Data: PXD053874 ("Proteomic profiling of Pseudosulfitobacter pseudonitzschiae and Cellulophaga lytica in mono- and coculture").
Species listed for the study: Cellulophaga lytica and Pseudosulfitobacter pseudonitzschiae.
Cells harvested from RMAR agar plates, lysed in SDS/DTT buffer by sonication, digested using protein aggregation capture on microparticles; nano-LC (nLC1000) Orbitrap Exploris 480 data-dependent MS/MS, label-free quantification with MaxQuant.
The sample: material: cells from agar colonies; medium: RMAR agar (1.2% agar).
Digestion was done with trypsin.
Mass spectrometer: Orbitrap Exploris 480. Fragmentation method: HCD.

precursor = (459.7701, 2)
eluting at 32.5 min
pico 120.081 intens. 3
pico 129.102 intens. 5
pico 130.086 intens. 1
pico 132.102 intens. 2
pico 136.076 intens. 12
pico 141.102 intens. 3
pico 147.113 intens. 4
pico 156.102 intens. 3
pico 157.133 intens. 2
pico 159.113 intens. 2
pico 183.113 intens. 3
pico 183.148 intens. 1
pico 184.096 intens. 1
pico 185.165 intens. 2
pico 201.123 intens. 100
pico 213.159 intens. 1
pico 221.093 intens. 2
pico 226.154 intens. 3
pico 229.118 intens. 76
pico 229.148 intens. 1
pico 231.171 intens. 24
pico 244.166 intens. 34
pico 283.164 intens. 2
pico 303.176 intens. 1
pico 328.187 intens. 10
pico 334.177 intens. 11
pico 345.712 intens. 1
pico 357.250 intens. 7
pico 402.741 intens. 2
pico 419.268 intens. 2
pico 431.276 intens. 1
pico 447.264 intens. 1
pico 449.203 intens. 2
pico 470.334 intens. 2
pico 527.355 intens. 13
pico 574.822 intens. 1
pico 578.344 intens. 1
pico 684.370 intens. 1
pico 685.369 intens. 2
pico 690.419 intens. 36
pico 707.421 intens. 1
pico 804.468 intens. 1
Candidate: DIYGILPK
Estimated confidence: 99%
Mods: none
Formula: C44H71N9O12
Matched intensity: 80%
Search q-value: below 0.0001
Taxon: Cellulophaga lytica
Fragment matches: {"129.10": "y1-H2O", "130.09": "y1-NH3", "136.08": "Y immonium", "147.11": "y1", "201.12": "a2", "221.09": "internal YG", "226.15": "y2-H2O", "229.12": "b2", "244.17": "y2", "334.18": "internal IYG", "345.71": "y6^2", "357.25": "y3", "447.26": "internal IYGI", "449.20": "b4", "470.33": "y4", "527.36": "y5", "690.42": "y6"}